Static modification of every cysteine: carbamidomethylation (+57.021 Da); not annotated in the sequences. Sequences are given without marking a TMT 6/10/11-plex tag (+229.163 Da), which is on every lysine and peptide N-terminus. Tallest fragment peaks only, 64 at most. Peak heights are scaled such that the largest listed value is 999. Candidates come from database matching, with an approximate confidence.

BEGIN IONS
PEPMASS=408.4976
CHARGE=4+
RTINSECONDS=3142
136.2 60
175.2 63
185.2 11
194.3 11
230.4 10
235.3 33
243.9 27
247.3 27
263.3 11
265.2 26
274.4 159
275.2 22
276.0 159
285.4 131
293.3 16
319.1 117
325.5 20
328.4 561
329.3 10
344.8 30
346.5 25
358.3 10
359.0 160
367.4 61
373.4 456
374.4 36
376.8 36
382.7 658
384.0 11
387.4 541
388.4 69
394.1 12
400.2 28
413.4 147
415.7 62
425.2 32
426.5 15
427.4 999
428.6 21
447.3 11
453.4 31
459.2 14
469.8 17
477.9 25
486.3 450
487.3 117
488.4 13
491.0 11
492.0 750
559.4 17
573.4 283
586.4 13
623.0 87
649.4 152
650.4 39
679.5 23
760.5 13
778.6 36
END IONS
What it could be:
- EKHEYVLVR | 99%
Mods: only the fixed ones | Chemical formula: C69[13C]8H125N17[15N]2O19 | Calculated monoisotopic mass: 1629.9608 Da | Explained intensity: 75% | Backbone bonds with an ion: 7 of 8 | Source protein: Uncharacterized protein (PAPYR_6373, A0ABQ8UFF5) | Residues whose order the peaks leave open: E1-K2
Matched peaks: Y immonium at 136.2 | y1 at 175.2 | y4(2+) at 243.9 | y2 at 274.4 | y5(2+) at 325.5 | b4(3+) at 328.4 | b2(2+) at 359.0 | b5(3+) at 382.7 | y3 at 387.4 | y3 M+1 at 388.4 | b3(2+) at 427.4 | y4 at 486.3 | y4 M+1 at 487.3 | b4(2+) at 492.0 | b5(2+) at 573.4 | b6(2+) at 623.0 | y5 at 649.4 | y5 M+1 at 650.4 | b7(2+) at 679.5 | y6 at 778.6

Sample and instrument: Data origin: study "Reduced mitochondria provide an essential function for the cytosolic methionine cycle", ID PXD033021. The specimen is from Paratrimastix pyriformis. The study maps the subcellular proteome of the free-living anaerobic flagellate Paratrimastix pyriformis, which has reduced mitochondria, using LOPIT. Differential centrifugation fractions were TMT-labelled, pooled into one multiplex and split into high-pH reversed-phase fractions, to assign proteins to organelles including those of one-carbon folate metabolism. Recorded for this sample: material: cells; tmt channels: differential centrifugation subcellular fractions (LOPIT). Protein cleavage by trypsin. MS2 spectra: CID, acquired on Orbitrap Fusion. Fragment m/z values are accurate only to about 0.5.